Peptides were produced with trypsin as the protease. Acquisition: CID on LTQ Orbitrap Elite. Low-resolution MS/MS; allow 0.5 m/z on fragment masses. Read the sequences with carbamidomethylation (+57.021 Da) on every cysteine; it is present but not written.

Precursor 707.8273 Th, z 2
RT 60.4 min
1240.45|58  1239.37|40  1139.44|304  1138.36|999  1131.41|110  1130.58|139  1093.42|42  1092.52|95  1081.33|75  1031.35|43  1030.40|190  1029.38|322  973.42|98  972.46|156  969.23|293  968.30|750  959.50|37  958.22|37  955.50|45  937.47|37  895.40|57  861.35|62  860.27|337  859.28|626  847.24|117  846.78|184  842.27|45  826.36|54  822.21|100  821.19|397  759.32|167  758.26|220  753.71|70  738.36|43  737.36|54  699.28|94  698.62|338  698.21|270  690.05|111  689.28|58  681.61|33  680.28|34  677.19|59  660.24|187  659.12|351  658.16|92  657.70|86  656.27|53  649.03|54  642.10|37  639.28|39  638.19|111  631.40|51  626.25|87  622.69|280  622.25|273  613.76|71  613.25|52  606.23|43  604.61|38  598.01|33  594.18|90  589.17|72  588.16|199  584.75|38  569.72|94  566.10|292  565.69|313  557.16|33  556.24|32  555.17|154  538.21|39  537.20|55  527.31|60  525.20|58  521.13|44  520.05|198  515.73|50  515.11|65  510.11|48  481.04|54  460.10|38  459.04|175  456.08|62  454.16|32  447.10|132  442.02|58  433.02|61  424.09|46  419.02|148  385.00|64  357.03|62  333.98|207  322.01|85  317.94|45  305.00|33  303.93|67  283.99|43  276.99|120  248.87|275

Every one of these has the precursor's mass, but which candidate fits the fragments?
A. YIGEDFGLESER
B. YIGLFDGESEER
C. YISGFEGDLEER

Best fit: B
Matched ions (b and y): 12 for A, 16 for B and 9 for C.

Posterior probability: 0.99
Fragment ions:
276.99 → b2+
333.98 → b3+
433.02 → y3+
447.10 → b4+
520.05 → y4+
521.13 → y4+ iso1
569.72 → y10++
594.18 → b5+
626.25 → y11++
698.62 → prec-H2O++
821.19 → y7+
822.21 → y7+ iso1
895.40 → b8+
968.30 → y8+
969.23 → y8+ iso1
1081.33 → y9+
1138.36 → y10+
1139.44 → y10+ iso1
1240.45 → b11+